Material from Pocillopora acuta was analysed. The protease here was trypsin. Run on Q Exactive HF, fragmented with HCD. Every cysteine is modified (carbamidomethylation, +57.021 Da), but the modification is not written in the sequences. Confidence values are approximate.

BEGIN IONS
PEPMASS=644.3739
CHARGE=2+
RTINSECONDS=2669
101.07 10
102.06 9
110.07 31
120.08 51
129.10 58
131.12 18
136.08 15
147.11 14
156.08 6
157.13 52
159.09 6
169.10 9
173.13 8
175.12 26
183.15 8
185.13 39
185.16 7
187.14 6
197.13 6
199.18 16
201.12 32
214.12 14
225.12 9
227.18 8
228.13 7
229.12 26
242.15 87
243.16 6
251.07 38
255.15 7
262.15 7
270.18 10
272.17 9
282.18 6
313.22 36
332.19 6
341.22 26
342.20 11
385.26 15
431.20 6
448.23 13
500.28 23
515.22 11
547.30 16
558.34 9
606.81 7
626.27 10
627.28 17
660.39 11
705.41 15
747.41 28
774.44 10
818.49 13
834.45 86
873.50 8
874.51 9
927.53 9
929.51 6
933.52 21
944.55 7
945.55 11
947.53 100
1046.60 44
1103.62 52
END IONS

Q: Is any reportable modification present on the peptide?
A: No modifications to list.

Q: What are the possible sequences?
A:
1) ALGVLSSLVWSR: 99%

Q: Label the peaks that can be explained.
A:
ion	m/z
y1	175.12
y2	262.15
y3	448.23
y4	547.30
y5	660.39
y6	747.41
y7	834.45
y8	947.53
y9	1046.60
y10	1103.62
b2	185.13
b3	242.15
b4	341.22
y3-NH3	431.20
y8-H2O	929.51
a2	157.13
a4	313.22
int(LS-CO)	173.13
int(LS)	201.12
int(LGV)	270.18
imm(W)	159.09

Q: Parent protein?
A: Citrate synthase (pdam_00005771, A0A3M6UV35, Pocillopora damicornis), residues 390 to 401 (shared; other genes: 1).